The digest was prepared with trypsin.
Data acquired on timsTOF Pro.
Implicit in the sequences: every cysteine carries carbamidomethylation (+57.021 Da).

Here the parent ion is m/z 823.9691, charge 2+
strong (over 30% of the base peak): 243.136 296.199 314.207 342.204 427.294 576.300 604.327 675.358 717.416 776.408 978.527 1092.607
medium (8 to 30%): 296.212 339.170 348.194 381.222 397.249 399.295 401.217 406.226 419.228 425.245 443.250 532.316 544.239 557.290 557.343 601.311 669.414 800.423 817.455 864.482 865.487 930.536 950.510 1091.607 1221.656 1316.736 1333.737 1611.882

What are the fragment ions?
406.23  y4
604.33  y6
717.42  y7
864.48  y8
978.53  y9
1091.61  y10
1333.74  y12
314.21  b3
427.29  b4
669.41  b6
930.54  b8
296.20  b3-H2O
399.30  a4
443.25  int SLLE

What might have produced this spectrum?
#1 ISLLELNFLPTTGTK (99%)

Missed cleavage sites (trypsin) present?
No, none.

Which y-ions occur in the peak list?
y4, y6, y7, y8, y9, y10 and y12.

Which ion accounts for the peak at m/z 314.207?
Peak at m/z 314.207, assigned b3: the first 3 residues (ISL), charge 1+.